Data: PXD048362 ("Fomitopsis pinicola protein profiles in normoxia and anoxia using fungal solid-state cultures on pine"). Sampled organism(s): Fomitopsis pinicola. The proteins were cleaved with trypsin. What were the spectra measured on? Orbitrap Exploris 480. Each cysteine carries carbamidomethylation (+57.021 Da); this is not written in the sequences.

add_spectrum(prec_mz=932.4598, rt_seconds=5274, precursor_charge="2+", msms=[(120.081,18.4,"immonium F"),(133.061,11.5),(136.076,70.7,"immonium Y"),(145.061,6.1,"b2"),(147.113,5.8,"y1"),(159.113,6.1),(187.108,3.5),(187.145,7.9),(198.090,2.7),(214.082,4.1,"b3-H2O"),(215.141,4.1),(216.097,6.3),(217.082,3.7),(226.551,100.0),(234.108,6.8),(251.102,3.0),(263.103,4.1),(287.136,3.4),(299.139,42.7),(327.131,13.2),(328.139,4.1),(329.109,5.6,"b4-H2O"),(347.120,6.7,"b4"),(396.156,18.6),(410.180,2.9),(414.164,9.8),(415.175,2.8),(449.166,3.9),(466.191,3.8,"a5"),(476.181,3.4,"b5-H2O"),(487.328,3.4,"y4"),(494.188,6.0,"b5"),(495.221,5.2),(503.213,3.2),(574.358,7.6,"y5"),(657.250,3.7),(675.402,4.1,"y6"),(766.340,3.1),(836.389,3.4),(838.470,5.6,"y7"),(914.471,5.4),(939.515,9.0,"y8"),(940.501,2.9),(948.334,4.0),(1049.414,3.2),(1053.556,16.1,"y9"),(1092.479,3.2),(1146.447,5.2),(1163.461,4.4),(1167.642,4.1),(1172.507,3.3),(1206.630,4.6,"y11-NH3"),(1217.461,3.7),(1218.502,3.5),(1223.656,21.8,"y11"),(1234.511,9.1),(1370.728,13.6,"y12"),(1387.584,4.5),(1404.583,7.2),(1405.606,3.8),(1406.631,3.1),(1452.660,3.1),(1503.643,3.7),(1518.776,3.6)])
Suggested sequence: GSSDFFGLNTYTSQLVK (confident)
Modifications: none; Elemental formula: C84H126N20O28; Monoisotopic mass: 1862.9050 Da; Bond coverage: 11 of 16; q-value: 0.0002; Precursor neutral mass: 1862.905 Da